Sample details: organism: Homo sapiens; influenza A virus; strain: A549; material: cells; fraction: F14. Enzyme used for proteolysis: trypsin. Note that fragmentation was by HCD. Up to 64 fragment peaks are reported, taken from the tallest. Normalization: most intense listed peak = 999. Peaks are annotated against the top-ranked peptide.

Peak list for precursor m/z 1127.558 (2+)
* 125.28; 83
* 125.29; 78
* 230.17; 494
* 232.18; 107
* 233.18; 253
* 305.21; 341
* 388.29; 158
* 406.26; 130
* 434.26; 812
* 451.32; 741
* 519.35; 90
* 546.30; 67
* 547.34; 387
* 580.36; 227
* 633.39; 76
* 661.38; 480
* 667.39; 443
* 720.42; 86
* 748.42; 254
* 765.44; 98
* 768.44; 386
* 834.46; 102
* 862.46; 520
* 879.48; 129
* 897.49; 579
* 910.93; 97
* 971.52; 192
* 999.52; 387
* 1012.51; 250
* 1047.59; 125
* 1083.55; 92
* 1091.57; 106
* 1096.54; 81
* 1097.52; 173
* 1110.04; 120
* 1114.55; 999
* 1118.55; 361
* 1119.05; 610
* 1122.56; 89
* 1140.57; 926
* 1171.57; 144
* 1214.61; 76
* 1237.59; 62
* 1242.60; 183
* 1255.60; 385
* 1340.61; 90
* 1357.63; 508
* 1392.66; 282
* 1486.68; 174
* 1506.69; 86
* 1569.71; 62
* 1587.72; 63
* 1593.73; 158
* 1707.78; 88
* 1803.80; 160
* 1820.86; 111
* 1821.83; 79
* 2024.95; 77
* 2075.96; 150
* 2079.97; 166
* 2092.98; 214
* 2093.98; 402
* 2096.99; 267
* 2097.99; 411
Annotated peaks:
305.21  tag ion
406.26  a1
434.26  b1
451.32  y1
519.35  a2
547.34  b2
580.36  y2
633.39  a3
661.38  b3
667.39  y3
720.42  a4
748.42  b4
768.44  y4
834.46  a5
862.46  b5
879.48  y5-H2O
897.49  y5
910.93  y14++
971.52  a6
999.52  b6
1012.51  y6
1083.55  y7
1096.54  b7-H2O
1097.52  b7-NH3
1114.55  b7
1118.55  parent-H2O++
1119.05  parent-NH3++
1122.56  y8-H2O
1140.57  y8
1171.57  b8
1214.61  a9
1237.59  y9-H2O
1242.60  b9
1255.60  y9
1340.61  b10-NH3
1357.63  b10
1392.66  y10
1486.68  b11
1569.71  b12-H2O
1587.72  b12
1593.73  y12
1707.78  y13
1803.80  b14
1820.86  y14
Sequences that fit:
1. (+304.21)-ELNSNHDGADETSEK(+304.21) (firm)
PTMs: a TMTpro tag on the N-terminus and a TMTpro tag on K15
Calculated mass: 2253.1006 Da
Cleavages seen: 14 of 14
Source protein: Isoform 2 of Protein SET (SET, Q01105-2)
Species: Homo sapiens
Measured neutral mass: 2253.101 Da
Residues the ladder does not order: none